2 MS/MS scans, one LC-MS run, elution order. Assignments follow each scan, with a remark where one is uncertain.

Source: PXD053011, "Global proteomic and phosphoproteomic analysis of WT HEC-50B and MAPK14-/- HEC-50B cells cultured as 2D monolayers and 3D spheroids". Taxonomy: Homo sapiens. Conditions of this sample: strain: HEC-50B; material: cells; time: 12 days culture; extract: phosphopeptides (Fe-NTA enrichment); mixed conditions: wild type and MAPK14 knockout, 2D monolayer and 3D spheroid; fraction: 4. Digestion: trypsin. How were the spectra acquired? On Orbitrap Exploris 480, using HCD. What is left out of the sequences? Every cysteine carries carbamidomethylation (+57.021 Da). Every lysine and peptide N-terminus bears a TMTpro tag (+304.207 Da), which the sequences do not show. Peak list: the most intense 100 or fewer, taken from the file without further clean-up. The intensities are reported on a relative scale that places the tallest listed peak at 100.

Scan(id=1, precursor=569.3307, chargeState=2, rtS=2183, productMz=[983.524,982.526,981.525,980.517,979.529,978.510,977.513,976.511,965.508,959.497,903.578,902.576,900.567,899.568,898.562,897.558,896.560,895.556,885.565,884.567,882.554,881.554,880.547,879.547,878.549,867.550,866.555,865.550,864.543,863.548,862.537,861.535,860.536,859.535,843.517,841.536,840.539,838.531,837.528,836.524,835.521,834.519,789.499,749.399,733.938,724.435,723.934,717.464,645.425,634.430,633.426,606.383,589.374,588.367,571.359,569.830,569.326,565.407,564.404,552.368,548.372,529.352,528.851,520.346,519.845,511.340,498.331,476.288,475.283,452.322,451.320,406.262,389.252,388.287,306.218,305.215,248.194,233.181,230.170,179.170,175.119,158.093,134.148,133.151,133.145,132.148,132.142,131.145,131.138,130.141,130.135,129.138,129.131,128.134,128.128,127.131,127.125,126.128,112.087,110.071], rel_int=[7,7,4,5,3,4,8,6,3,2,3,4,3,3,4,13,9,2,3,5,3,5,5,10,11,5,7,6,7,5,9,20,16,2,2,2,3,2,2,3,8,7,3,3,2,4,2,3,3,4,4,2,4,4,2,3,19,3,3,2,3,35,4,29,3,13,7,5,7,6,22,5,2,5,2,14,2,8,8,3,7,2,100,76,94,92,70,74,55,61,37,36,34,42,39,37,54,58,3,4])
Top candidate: unknown

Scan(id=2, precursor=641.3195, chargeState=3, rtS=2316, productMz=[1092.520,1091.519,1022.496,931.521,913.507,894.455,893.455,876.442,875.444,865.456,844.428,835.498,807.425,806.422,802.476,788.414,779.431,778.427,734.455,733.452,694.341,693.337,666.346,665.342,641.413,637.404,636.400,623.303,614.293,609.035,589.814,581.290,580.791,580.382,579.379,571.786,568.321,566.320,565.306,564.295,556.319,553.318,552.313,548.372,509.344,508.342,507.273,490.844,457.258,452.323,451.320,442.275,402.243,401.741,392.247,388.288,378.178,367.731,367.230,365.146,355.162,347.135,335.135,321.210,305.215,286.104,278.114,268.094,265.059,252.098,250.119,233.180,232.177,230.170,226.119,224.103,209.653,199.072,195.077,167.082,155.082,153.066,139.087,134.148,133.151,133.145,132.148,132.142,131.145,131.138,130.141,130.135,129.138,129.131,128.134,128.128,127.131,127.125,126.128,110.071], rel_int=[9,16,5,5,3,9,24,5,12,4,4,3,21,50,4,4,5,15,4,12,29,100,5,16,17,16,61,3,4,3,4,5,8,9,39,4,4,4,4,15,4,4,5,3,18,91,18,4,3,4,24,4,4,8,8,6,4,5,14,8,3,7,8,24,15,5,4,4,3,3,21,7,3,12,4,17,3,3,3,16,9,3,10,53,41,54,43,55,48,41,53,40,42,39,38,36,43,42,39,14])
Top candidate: LDLSS(ph)LAYS(ph)GK (unlikely)
Annotation: y2 at 508.342 | reporter at 132.142 | reporter at 133.145 | reporter at 130.141 | reporter at 134.148 | reporter at 131.145 | reporter at 127.131 | reporter at 132.148 | reporter at 129.138 | reporter at 127.125 | reporter at 131.138 | reporter at 133.151 | reporter at 130.135 | reporter at 126.128 | reporter at 129.131 | reporter at 128.134 | reporter at 128.128 | y1 at 451.320 | y2 iso1 at 509.344 | tag ion at 305.215 | y1 iso1 at 452.323